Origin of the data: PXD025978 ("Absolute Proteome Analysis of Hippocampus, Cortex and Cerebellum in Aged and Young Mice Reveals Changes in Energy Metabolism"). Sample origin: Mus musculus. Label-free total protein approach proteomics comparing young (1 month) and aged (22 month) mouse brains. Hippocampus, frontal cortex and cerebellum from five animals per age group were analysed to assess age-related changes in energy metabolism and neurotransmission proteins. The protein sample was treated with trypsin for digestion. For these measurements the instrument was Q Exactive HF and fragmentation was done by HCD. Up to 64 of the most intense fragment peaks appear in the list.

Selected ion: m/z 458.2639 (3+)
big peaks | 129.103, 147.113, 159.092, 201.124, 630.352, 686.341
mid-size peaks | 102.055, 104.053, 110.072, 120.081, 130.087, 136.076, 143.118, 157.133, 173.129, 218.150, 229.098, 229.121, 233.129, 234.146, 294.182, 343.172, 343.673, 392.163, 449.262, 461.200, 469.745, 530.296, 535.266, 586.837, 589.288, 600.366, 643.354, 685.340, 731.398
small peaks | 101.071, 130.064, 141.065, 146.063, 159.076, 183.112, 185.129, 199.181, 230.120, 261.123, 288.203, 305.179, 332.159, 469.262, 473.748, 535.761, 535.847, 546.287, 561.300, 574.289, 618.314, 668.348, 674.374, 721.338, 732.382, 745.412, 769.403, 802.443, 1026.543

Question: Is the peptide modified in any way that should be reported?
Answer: None.

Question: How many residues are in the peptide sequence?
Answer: Length: 12 residues.

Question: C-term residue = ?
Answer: That is lysine (K).

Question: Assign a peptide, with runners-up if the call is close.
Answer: LSLILRNEEASK
Conf.: 99%

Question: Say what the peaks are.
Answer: 147.113 = y1+, 234.146 = y2+, 305.179 = y3+, 473.748 = y8++, 530.296 = y9++, 586.837 = y10++, 630.352 = y11++, 201.124 = b2+, 129.103 = y1-H2O+, 130.087 = y1-NH3+, 183.112 = b2-H2O+, 173.129 = a2+, 102.055 = imm E

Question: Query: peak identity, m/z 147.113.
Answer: The peak at m/z 147.113 is the ion y1+, which here means the last residue (K), charge 1+.

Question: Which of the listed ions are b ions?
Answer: b2.